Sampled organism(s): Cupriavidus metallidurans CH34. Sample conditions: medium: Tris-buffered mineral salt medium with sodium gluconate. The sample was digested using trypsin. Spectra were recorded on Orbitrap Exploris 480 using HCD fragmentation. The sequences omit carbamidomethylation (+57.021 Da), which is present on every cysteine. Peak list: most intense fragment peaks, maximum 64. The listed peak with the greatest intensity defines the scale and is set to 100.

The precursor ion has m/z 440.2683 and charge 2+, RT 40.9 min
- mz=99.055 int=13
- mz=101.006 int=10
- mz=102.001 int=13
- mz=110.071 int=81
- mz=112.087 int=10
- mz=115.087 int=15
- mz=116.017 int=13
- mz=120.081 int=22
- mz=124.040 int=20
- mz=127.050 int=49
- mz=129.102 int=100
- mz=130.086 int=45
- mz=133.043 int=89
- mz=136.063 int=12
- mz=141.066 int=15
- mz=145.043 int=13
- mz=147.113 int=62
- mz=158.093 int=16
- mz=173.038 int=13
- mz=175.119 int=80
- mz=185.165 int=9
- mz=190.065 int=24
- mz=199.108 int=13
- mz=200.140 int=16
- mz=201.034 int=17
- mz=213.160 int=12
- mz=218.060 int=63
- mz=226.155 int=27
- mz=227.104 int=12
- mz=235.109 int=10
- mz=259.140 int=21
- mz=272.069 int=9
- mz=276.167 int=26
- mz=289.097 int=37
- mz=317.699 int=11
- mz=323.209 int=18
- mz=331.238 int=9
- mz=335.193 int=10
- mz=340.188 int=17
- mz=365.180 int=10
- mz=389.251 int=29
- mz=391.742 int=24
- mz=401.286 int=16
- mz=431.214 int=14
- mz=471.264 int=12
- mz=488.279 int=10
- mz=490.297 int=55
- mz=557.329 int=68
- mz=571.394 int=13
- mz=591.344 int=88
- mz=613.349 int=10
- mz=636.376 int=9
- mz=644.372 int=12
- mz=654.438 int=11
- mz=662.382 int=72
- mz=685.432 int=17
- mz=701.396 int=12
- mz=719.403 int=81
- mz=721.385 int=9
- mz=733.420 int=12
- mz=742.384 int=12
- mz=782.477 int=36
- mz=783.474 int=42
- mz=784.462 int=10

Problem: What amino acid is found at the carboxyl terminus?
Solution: Lysine, symbol K.

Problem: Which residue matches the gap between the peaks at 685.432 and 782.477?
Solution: Spacing 97.045 -> proline (P), residue mass 97.053.

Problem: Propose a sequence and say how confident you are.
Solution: PPKPELAK, confident, 99%

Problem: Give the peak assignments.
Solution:
m/z 129.102: y1-H2O
m/z 662.382: b6
m/z 557.329: y5
m/z 147.113: y1
m/z 130.086: y1-NH3
m/z 782.477: y7
m/z 391.742: y7²⁺
m/z 323.209: b3
m/z 340.188: PEL internal
m/z 685.432: y6
m/z 200.140: y2-H2O
m/z 644.372: b6-H2O
m/z 733.420: b7
m/z 331.238: y3
m/z 636.376: PKPELA internal

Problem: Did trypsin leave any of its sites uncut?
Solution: None were missed.